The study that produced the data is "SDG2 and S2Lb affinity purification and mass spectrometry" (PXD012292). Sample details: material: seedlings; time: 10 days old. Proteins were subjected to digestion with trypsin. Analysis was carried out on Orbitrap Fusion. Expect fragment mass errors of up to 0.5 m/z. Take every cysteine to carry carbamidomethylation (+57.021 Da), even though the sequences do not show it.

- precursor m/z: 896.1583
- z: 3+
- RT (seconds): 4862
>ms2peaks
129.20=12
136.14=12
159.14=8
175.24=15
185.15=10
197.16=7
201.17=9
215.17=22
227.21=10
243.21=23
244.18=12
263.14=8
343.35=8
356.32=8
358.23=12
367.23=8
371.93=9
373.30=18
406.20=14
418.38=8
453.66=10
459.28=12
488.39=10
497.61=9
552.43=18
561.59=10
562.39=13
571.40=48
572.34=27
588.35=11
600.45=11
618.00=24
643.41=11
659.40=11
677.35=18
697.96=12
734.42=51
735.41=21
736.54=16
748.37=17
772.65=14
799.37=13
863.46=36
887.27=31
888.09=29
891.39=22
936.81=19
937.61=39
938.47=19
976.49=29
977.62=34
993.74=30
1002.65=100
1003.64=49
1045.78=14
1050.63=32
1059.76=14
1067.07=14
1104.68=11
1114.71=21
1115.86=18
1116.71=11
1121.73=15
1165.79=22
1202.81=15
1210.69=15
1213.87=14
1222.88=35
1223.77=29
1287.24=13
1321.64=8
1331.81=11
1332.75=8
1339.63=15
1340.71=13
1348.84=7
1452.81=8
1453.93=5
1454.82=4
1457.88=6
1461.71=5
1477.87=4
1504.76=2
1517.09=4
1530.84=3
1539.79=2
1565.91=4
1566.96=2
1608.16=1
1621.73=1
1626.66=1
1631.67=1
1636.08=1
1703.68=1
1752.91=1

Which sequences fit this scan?
ALNKPVIVASQLLESM(ox)IEYPTPTR (confidence 99%)

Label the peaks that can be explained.
175.24 is y(1); 373.30 is y(3); 571.40 is y(5); 734.42 is y(6); 863.46 is y(7); 976.49 is y(8); 562.39 is y(9)++; 1210.69 is y(10); 1339.63 is y(11); 1452.81 is y(12); 1565.91 is y(13); 891.39 is y(15)++; 185.15 is b(2); 418.38 is b(8)++; 993.74 is b(10); 497.61 is b(10)++; 1121.73 is b(11); 561.59 is b(11)++; 618.00 is b(12)++; 356.32 is y(3)-NH3; 1321.64 is y(11)-H2O; 1104.68 is b(11)-NH3; 136.14 is imm. Y; 735.41 is y(6) 13C; 1340.71 is y(11) 13C; 1453.93 is y(12) 13C; 1566.96 is y(13) 13C